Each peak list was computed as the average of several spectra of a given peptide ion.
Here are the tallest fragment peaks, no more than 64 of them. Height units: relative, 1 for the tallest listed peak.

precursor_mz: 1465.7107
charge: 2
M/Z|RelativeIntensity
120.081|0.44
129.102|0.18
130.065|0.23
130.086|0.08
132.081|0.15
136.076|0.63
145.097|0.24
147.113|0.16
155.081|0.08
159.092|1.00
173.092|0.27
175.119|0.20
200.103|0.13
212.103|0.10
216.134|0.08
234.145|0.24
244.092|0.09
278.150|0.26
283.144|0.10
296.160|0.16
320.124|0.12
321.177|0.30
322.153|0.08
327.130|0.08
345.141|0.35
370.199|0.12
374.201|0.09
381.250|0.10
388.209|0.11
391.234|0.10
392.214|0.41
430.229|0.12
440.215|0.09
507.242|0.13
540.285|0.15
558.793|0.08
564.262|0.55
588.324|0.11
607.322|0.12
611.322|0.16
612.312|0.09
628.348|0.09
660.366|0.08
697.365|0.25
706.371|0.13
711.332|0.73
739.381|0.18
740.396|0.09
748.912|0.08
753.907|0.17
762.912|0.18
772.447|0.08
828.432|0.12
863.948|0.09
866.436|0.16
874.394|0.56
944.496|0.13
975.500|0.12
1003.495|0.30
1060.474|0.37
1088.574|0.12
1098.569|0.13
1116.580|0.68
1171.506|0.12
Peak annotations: y1 147.113; y2 234.145; y3 321.177; y4 392.214; y5 507.242; y6 564.262; y7 711.332; y8 874.394; y9 1060.474; b2 173.092; b4 345.141; b9 866.436; b10 1003.495; b11 1116.580; b14(2+) 706.371; b15(2+) 762.912; y1-18 129.102; y1-17 130.086; y2-18 216.134; y4-18 374.201; y10-17 1171.506; b2-18 155.081; b3-18 212.103; b4-18 327.130; b5-18 440.215; b11-18 1098.569; b14-18(2+) 697.365; b15-18(2+) 753.907; a2 145.097; a10 975.500; a11 1088.574; internal AQ 200.103; internal GDA 244.092; internal PPT-18 278.150; internal PPT 296.160; internal FGD 320.124; internal HHL 388.209; immonium F 120.081; immonium Y 136.076; immonium W 159.092
Candidates:
1. ATGDIATVHHLPPTLM[+15.9949]AQWYFGDASSK: very strong, 99%
Modifications: oxidation on M16; Calculated mass: 2929.4069 Da; Matched intensity: 78%; Backbone bonds with an ion: 16 of 26; Protein: Outer membrane protein W (ompW, P0A915); Protein positions: 90-116; Order not shown by the fragments: A1-T2, G3-D4, I5-H9, P12-T14, M16-Q18

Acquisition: Biological source: Escherichia coli. MS/MS fragmentation: HCD.